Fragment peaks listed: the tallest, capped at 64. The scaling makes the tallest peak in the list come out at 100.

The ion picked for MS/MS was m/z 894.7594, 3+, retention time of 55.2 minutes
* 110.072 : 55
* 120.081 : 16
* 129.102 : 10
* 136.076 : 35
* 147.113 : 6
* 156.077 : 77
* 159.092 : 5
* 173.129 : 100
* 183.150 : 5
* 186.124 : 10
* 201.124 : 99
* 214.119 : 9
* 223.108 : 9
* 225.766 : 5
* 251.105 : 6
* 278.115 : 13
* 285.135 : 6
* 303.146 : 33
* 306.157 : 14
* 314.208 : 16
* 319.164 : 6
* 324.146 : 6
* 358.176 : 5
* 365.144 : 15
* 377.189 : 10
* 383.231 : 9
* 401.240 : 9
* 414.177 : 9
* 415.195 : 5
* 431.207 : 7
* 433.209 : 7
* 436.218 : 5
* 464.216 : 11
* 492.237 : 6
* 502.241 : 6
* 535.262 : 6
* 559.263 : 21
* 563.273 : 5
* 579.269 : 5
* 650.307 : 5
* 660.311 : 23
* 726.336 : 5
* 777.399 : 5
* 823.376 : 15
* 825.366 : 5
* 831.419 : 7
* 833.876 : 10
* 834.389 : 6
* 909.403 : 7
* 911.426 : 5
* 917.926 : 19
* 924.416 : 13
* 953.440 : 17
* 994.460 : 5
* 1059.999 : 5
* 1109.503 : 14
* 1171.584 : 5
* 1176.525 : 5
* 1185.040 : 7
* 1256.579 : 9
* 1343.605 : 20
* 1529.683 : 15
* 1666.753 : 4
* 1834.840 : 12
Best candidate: SLISYNVAPAHWSFGQTYTGAQFH (99%)
Modified residues: none
Elemental formula: C125H172N32O35
Precursor mass error: -3.7 ppm
Backbone bonds with an ion: 19 of 23
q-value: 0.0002
Peak assignments:
156.077 → y(1)
303.146 → y(2)
431.207 → y(3)
502.241 → y(4)
559.263 → y(5)
660.311 → y(6)
823.376 → y(7)
924.416 → y(8)
1109.503 → y(10)
1256.579 → y(11)
1343.605 → y(12)
1529.683 → y(13)
1666.753 → y(14)
833.876 → y(14)++
1834.840 → y(16)
917.926 → y(16)++
953.440 → y(17)++
1059.999 → y(19)++
1185.040 → y(21)++
201.124 → b(2)
314.208 → b(3)
401.240 → b(4)
285.135 → y(2)-H2O
414.177 → y(3)-NH3
825.366 → y(14)-NH3++
909.403 → y(16)-NH3++
994.460 → y(18)-NH3++
1176.525 → y(21)-NH3++
383.231 → b(4)-H2O
831.419 → b(8)-NH3
173.129 → a(2)
186.124 → int(NV-CO)
214.119 → int(NV)
223.108 → int(SY-CO)
251.105 → int(SY)
278.115 → int(YN)
306.157 → int(PAH)
324.146 → int(HW)
358.176 → int(TGAQ)
365.144 → int(SYN)
464.216 → int(SYNV)
492.237 → int(PAHW)
579.269 → int(PAHWS)
726.336 → int(PAHWSF)
110.072 → imm H
120.081 → imm F
136.076 → imm Y
159.092 → imm W

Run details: The proteins had been digested by trypsin. The method of fragmentation was HCD.